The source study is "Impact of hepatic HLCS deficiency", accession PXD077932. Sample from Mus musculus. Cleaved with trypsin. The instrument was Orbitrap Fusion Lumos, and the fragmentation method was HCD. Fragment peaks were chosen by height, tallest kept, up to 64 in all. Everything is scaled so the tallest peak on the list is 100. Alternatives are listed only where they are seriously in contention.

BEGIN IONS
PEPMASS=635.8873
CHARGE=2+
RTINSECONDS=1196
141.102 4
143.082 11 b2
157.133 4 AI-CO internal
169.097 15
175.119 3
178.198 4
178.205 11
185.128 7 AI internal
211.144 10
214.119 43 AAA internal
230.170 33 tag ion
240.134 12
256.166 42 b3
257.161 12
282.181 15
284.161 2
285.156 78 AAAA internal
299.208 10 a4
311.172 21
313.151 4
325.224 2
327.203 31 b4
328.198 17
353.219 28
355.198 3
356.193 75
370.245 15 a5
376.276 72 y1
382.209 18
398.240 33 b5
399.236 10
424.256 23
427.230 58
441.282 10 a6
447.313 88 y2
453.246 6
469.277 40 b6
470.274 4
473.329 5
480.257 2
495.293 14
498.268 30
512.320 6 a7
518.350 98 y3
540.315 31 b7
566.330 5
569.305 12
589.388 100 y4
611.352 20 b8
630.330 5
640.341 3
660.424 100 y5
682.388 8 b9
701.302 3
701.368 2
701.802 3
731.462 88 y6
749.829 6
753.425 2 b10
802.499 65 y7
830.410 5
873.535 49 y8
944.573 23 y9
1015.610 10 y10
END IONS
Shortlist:
  AAIAAAAAAAAAK(tmt), probability 0.99
Elemental formula: C53[13C]4H100N15[15N]O16; Precursor mass error: -0.6 ppm; Protein match: Large ribosomal subunit protein eL14 (Rpl14, Q9CR57); Location: 148-160; Stretches of unproven order: none